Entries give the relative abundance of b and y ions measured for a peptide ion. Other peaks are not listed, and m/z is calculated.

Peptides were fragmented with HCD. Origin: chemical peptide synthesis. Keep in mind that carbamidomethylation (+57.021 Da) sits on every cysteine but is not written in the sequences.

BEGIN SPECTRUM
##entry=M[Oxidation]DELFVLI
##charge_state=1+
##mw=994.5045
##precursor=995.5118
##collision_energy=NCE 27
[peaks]
[245.186, 8] = y2
[263.070, 50] = b2
[344.254, 1] = y3
[392.112, 90] = b3
[491.323, 3] = y4
[505.196, 100] = b4
[652.265, 87] = b5
[751.333, 69] = b6
[864.417, 19] = b7
END SPECTRUM

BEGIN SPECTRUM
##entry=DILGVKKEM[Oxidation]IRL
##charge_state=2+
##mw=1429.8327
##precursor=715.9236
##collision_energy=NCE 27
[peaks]
[132.102, 6] = y1
[229.118, 44] = b2
[288.203, 9] = y2
[342.202, 15] = b3
[399.224, 68] = b4
[401.287, 4] = y3
[467.281, 20] = y7++
[498.292, 22] = b5
[516.815, 7] = y8++
[545.326, 58] = y9++
[548.323, 10] = y4
[601.868, 100] = y10++
[650.376, 35] = b11++
[658.410, 60] = y11++
[677.365, 26] = y5
[754.482, 11] = b7
[805.460, 49] = y6
[883.525, 7] = b8
[933.555, 50] = y7
[1032.623, 7] = y8
[1089.645, 32] = y9
[1202.729, 7] = y10
END SPECTRUM

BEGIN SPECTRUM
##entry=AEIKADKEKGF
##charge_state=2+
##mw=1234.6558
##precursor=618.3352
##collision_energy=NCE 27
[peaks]
[166.086, 3] = y1
[201.087, 32] = b2
[223.108, 6] = y2
[314.171, 11] = b3
[351.203, 17] = y3
[442.266, 3] = b4
[461.753, 25] = y8++
[480.245, 6] = y4
[507.285, 100] = b9++
[513.303, 11] = b5
[518.295, 93] = y9++
[535.796, 41] = b10++
[582.817, 8] = y10++
[608.340, 16] = y5
[628.330, 14] = b6
[723.367, 17] = y6
[756.425, 8] = b7
[794.404, 52] = y7
[885.468, 16] = b8
[922.499, 35] = y8
[1013.563, 4] = b9
[1035.583, 11] = y9
END SPECTRUM